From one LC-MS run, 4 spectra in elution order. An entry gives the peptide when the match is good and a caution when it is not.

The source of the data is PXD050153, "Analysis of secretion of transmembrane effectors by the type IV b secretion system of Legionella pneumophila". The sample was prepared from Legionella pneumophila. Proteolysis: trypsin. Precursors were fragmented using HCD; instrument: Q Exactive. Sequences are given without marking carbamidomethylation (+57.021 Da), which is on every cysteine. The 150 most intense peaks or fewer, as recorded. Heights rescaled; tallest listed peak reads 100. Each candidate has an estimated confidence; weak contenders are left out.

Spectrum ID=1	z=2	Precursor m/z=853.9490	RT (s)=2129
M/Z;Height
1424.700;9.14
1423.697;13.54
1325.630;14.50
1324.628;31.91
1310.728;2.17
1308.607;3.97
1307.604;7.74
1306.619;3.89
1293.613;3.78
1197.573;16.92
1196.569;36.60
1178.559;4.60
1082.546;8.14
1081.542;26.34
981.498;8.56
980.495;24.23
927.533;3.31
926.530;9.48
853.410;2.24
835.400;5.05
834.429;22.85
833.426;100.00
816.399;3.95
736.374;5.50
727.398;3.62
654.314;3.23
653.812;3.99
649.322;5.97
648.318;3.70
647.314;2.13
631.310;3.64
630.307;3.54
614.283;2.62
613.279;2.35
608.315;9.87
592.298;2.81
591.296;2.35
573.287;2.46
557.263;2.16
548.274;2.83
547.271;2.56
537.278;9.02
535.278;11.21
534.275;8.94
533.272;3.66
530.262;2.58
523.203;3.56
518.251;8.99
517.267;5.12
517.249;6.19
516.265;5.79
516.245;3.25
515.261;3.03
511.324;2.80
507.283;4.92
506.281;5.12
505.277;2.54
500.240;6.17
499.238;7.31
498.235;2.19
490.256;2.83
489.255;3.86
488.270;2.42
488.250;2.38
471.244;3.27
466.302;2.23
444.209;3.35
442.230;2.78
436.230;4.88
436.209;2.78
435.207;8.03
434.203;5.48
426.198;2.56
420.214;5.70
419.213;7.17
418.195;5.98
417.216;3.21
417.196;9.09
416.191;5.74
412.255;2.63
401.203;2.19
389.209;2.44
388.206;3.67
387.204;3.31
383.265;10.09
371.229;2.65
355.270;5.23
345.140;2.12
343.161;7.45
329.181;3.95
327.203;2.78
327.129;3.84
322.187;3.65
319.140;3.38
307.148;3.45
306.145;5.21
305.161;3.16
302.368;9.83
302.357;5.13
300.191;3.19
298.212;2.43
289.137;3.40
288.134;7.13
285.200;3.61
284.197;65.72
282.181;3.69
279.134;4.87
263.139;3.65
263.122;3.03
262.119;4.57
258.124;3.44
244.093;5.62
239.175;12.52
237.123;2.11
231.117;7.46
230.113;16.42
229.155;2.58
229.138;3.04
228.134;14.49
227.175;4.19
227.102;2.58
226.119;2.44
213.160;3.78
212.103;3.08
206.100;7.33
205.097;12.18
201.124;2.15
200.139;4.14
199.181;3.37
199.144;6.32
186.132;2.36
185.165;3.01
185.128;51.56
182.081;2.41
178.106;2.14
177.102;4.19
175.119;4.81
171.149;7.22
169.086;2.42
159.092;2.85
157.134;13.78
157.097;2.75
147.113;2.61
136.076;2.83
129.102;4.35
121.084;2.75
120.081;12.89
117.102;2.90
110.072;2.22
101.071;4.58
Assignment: ALVVQDTFPQATNFR
P(correct): 0.99
Interpreted peaks: Q immonium at 101.07, F immonium at 120.08, F immonium M+1 at 121.08, a2 at 157.13, VV-CO internal at 171.15, y1 at 175.12, b2 at 185.13, LV-CO internal at 185.17, b2 M+1 at 186.13, VV internal at 199.14, VQ-CO internal at 200.14, LV internal at 213.16, PQ internal at 226.12, VQ internal at 228.13, VQ internal M+1 at 229.14, QD internal at 244.09, NF internal at 262.12, b3 at 284.20, b3 M+1 at 285.20, y2-NH3 at 305.16, y2 at 322.19, QDT-H2O internal at 327.13, VVQ internal at 327.20, VQD internal at 343.16, QDT internal at 345.14, a4 at 355.27, b4 at 383.27, y7 2+ at 417.22, ATNF internal at 434.20, y3 at 436.23, VVQD internal at 442.23, VQDT internal at 444.21, b5 at 511.32, y4 at 537.28, y5 at 608.32, y11-H2O 2+ at 653.81, y11-H2O 2+ M+1 at 654.31, b7 at 727.40, y6 at 736.37, y7-NH3 at 816.40, y7 at 833.43, y7 M+1 at 834.43, y8 at 980.50, y8 M+1 at 981.50, y9 at 1081.54, y9 M+1 at 1082.55, y10-H2O at 1178.56, y10 at 1196.57, y10 M+1 at 1197.57, y11-H2O at 1306.62, y11-NH3 at 1307.60, y11-NH3 M+1 at 1308.61, y11 at 1324.63, y11 M+1 at 1325.63, y12 at 1423.70, y12 M+1 at 1424.70

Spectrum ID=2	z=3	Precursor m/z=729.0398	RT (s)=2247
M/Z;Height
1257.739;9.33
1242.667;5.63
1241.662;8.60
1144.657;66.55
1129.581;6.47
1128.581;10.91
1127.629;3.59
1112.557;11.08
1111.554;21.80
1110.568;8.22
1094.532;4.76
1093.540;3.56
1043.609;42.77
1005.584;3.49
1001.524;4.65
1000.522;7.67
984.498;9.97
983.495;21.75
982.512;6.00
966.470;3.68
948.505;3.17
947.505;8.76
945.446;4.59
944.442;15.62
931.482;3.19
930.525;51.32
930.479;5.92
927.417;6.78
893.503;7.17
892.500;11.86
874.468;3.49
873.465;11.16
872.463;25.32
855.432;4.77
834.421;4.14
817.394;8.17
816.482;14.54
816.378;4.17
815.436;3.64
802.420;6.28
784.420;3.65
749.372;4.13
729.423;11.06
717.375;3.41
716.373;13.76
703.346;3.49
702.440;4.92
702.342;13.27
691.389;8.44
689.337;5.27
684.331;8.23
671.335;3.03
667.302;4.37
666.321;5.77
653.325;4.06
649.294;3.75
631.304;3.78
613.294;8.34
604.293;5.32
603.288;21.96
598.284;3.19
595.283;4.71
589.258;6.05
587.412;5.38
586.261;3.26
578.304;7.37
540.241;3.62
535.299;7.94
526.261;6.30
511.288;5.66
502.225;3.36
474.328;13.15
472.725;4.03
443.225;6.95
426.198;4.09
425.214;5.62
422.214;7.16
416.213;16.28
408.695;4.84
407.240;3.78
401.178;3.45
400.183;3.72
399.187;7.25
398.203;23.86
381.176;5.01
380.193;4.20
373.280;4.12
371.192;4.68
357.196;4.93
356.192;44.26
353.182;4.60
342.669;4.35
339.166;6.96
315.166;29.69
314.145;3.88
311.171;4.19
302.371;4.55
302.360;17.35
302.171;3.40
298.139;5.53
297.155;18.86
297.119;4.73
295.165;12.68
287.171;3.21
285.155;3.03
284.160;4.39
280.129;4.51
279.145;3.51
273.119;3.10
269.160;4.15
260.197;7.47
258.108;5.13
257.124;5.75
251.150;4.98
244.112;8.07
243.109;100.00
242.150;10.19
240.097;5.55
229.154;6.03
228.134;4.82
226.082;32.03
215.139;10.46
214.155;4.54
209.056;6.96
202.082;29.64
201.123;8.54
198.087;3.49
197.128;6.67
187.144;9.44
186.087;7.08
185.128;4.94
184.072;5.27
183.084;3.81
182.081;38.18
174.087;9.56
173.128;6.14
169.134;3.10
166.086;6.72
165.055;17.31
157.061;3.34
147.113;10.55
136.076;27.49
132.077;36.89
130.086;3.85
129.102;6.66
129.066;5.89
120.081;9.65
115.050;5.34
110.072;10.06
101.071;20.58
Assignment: NQLSTSANQLQQGVLHGNLY
P(correct): 0.99
Interpreted peaks: Q immonium at 101.07, H immonium at 110.07, Y immonium at 136.08, y1 at 182.08, y1 M+1 at 183.08, b2-NH3 at 226.08, b2 at 243.11, b2 M+1 at 244.11, SAN internal at 273.12, LST-H2O internal at 284.16, QGV internal at 285.16, y2 at 295.17, LST internal at 302.17, ANQ internal at 314.15, b3-NH3 at 339.17, b3 at 356.19, b3 M+1 at 357.20, SANQ internal at 401.18, GVLH internal at 407.24, LHGN internal at 422.21, b4-H2O at 425.21, b4-NH3 at 426.20, b4 at 443.23, b5-H2O at 526.26, y5-NH3 at 586.26, y5 at 603.29, y5 M+1 at 604.29, b6-H2O at 613.29, b6 at 631.30, b7-H2O at 684.33, b7 at 702.34, b7 M+1 at 703.35, y6 at 716.37, y6 M+1 at 717.38, y7 at 815.44, b8 at 816.38, y8-NH3 at 855.43, y8 at 872.46, y8 M+1 at 873.47, y8 M+2 at 874.47, b9-NH3 at 927.42, b9 at 944.44, b9 M+1 at 945.45, y9-NH3 at 983.50, y9-NH3 M+1 at 984.50, y9 at 1000.52, y9 M+1 at 1001.52, y10-NH3 at 1111.55, y10-NH3 M+1 at 1112.56, y10 at 1128.58, y10 M+1 at 1129.58, y11 at 1241.66, y11 M+1 at 1242.67

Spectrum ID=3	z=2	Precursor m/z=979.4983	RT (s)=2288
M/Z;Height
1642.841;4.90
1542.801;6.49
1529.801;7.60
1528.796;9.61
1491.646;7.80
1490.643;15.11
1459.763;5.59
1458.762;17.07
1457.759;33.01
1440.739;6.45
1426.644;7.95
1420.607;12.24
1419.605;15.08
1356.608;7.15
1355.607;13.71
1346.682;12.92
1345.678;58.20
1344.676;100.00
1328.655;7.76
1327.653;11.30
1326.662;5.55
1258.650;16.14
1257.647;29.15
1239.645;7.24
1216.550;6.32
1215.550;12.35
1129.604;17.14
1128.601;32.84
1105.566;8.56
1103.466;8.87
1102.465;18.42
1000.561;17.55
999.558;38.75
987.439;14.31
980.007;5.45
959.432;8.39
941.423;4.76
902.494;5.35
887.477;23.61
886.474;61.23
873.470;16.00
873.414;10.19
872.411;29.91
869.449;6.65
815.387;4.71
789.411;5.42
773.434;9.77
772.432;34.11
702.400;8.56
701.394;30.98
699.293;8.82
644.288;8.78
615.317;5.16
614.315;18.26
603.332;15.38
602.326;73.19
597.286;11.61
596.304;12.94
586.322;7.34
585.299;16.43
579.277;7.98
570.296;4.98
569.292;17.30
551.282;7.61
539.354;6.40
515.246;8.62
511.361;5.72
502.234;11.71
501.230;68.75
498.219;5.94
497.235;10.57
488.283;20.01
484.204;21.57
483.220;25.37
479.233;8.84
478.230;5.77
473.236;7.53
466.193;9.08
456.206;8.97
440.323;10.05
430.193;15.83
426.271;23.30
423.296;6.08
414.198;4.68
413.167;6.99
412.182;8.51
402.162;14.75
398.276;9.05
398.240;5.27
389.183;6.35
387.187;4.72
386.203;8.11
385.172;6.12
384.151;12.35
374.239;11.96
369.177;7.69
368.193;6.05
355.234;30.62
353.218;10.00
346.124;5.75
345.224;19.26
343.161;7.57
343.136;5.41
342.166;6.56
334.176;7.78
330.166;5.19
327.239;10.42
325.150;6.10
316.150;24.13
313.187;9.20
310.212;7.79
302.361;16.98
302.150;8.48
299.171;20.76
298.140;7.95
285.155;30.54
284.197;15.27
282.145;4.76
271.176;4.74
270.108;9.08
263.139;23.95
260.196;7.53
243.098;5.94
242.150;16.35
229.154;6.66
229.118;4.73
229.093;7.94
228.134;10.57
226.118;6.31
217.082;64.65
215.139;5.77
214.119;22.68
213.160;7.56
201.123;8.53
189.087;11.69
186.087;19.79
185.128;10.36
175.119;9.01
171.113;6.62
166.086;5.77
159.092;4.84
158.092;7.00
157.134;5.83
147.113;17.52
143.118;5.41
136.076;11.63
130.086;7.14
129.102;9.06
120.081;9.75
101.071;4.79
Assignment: SEVNALSEQ[Deamidated]INAVNNNIK
P(correct): 0.99
Interpreted peaks: y1-H2O at 129.10, y1-NH3 at 130.09, AV-CO internal at 143.12, y1 at 147.11, AL-CO internal at 157.13, NA-CO internal at 158.09, AV internal at 171.11, AL internal at 185.13, NA internal at 186.09, a2 at 189.09, LS internal at 201.12, VN internal at 214.12, b2 at 217.08, IN internal at 228.13, NN internal at 229.09, EV internal at 229.12, y2 at 260.20, VNA internal at 285.16, b3-H2O at 298.14, NAL internal at 299.17, b3 at 316.15, EVN-H2O internal at 325.15, LSE internal at 330.17, NNN internal at 343.14, EVN internal at 343.16, SEQ[Deamidated] internal at 346.12, y3 at 374.24, NALS internal at 386.20, VNAL internal at 398.24, b4-H2O at 412.18, b4-NH3 at 413.17, EVNA internal at 414.20, b4 at 430.19, a5 at 473.24, b5-H2O at 483.22, b5-NH3 at 484.20, y4 at 488.28, b5 at 501.23, b5 M+1 at 502.23, y5-NH3 at 585.30, a6 at 586.32, b6-H2O at 596.30, b6-NH3 at 597.29, y5 at 602.33, y5 M+1 at 603.33, b6 at 614.32, b6 M+1 at 615.32, y6 at 701.39, y6 M+1 at 702.40, y7 at 772.43, y7 M+1 at 773.43, y8-NH3 at 869.45, y8 at 886.47, y8 M+1 at 887.48, b9-H2O at 941.42, b9 at 959.43, y9 at 999.56, y9 M+1 at 1000.56, y10 at 1128.60, y10 M+1 at 1129.60, y11 at 1257.65, y11 M+1 at 1258.65, y12-H2O at 1326.66, y12-NH3 at 1327.65, y12-NH3 M+1 at 1328.66, y12 at 1344.68, y12 M+1 at 1345.68, y12 M+2 at 1346.68, y13-NH3 at 1440.74, y13 at 1457.76, y13 M+1 at 1458.76, y13 M+2 at 1459.76, y14 at 1528.80, y14 M+1 at 1529.80, y15 at 1642.84

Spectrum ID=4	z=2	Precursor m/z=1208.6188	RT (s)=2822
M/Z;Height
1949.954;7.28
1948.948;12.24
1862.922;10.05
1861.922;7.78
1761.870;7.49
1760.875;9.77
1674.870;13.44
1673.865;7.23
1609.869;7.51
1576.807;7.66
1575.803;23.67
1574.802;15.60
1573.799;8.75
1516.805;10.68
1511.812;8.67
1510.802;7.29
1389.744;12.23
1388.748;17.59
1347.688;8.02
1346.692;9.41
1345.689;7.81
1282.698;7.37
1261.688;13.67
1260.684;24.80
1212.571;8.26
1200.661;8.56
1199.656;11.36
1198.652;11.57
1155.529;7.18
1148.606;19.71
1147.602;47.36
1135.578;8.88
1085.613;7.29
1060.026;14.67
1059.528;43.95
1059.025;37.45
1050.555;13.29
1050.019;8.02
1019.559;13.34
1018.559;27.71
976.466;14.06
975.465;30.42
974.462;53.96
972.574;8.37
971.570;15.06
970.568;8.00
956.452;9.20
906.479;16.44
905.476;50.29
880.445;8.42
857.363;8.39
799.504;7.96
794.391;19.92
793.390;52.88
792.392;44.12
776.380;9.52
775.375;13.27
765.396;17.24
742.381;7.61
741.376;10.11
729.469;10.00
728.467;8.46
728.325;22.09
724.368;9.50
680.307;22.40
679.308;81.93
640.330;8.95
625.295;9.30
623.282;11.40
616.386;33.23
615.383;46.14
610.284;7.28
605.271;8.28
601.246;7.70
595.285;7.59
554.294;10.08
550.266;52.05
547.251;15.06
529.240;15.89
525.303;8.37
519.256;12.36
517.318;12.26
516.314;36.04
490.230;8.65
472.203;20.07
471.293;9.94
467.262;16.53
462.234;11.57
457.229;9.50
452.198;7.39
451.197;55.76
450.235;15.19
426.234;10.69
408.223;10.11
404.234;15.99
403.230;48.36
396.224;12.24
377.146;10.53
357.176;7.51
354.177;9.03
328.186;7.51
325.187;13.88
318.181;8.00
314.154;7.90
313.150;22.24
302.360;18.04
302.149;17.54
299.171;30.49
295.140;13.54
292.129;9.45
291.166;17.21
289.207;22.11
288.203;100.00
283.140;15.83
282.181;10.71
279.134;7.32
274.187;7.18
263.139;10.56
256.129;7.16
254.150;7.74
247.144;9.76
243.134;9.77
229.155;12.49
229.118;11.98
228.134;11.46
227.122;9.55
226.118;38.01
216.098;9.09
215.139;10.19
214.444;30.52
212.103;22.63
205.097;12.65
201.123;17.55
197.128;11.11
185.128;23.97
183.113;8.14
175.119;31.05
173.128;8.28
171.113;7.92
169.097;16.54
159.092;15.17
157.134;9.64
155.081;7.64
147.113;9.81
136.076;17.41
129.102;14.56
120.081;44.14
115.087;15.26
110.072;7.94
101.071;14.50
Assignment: EVSPQSLVDLM[Oxidation]NN[Deamidated]GNAIVIDIR picked at isotope +2
P(correct): 0.65
Competing matches: EVSPQSLVDLM[Oxidation]N[Deamidated]NGNAIVIDIR picked at isotope +2 (prob. 0.10); EVSPQSLVDLM[Oxidation]NNGN[Deamidated]AIVIDIR picked at isotope +2 (prob. 0.10)
Interpreted peaks (first sequence): Q immonium at 101.07, y1 at 175.12, a2 at 201.12, b2 at 229.12, y2 at 288.20, y2 M+1 at 289.21, y3 at 403.23, y3 M+1 at 404.23, y4 at 516.31, y4 M+1 at 517.32, b6-H2O at 610.28, y5 at 615.38, y5 M+1 at 616.39, y6 at 728.47, y6 M+1 at 729.47, b7 at 741.38, b7 M+1 at 742.38, y7 at 799.50, y9 at 970.57, y9 M+1 at 971.57, y9 M+2 at 972.57, b10-H2O at 1050.56, y15 at 1673.87, y15 M+1 at 1674.87